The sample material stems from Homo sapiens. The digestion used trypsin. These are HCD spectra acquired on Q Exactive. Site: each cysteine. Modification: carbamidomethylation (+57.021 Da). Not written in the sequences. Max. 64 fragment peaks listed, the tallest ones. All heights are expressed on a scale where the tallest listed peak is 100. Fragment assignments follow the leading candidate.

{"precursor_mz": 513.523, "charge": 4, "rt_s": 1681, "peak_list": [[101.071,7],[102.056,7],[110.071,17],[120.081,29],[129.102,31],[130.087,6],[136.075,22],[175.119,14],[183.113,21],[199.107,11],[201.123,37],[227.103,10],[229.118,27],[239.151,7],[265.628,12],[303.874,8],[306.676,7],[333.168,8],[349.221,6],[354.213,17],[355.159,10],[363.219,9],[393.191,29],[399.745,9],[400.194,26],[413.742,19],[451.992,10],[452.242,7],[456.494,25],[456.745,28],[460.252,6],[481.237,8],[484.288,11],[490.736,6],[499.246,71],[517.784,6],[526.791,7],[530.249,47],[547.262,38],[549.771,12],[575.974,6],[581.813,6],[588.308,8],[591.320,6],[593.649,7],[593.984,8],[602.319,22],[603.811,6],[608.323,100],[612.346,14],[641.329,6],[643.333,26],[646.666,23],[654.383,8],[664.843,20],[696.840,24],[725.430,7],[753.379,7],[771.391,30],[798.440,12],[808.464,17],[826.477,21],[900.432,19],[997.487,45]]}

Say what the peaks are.
175.12: y1 +R, 393.19: y3 +SM, 530.25: y4 +H, 265.63: y4^2+, 643.33: y5 +L, 771.39: y6 +Q, 900.43: y7 +E, 997.49: y8 +P, 499.25: y8^2+, 333.17: y8^3+, 549.77: y9^2+ +T, 575.97: y14^3+, 608.32: y15^3+ +P, 456.49: y15^4+, 646.67: y16^3+ +D, 229.12: b2 +ID, 753.38: y6-H2O, 490.74: y8-NH3^2+, 201.12: a2, 199.11: internal PT, 227.10: internal PE, 355.16: internal PEQ, 612.35: internal PTREK, 725.43: internal PTREKL, 101.07: imm(Q), 102.06: imm(E), 110.07: imm(H), 456.75: y15^4+ isotope

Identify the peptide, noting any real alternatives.
IDPTREKLTPEQLHSMR
Chance of being right: 0.99
Not ruled out: none